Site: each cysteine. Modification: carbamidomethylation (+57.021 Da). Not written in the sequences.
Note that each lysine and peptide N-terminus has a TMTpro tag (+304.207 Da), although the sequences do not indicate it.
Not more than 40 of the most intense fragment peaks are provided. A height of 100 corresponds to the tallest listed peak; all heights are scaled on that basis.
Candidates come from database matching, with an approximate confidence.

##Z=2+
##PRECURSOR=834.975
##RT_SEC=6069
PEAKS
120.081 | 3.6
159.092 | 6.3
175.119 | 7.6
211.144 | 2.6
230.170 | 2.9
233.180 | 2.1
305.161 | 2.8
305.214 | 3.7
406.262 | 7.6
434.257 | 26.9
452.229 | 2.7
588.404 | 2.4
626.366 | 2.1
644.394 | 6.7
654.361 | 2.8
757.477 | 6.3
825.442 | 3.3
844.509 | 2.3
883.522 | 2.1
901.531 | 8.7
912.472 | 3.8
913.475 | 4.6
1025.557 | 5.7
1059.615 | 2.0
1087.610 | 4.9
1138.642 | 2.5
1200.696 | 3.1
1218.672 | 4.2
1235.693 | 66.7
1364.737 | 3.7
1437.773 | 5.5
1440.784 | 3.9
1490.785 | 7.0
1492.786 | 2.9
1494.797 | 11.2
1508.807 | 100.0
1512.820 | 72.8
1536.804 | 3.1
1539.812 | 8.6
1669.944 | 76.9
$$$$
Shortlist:
1. EPLISGWLFFR (prob. 0.99)
PTMs: only the fixed ones
Elemental formula: C76[13C]7H122N16[15N]2O18
Calculated monoisotopic mass: 1667.9360 Da
Share of listed intensity explained: 37%
Bonds covered: 9 of 10
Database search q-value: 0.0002
Order not shown by the fragments: none
Fragment annotation: y1 = 175.12 | y6 = 825.44 | y7 = 912.47 | y8 = 1025.56 | y9 = 1138.64 | y10 = 1235.69 | b1 = 434.26 | b3 = 644.39 | b4 = 757.48 | b5 = 844.51 | b6 = 901.53 | b7 = 1087.61 | b8 = 1200.70 | y2-17 = 305.16 | y3-17 = 452.23 | y10-17 = 1218.67 | b6-18 = 883.52 | a1 = 406.26 | a7 = 1059.62 | PLISGW internal = 654.36 | F immonium = 120.08 | W immonium = 159.09 | intact tag = 305.21

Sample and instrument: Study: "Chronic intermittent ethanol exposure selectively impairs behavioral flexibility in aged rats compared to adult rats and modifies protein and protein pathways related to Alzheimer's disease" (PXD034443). The sample comes from Rattus norvegicus. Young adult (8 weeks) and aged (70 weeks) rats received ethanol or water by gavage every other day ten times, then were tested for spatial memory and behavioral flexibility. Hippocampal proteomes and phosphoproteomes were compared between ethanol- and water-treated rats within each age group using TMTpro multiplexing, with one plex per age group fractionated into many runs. The sample: material: hippocampus; time: aged (70 weeks old at start); tmt mix: ethanol gavage and water gavage rats; fraction: 23. Digestion protease: trypsin. MS instrument: Q Exactive HF.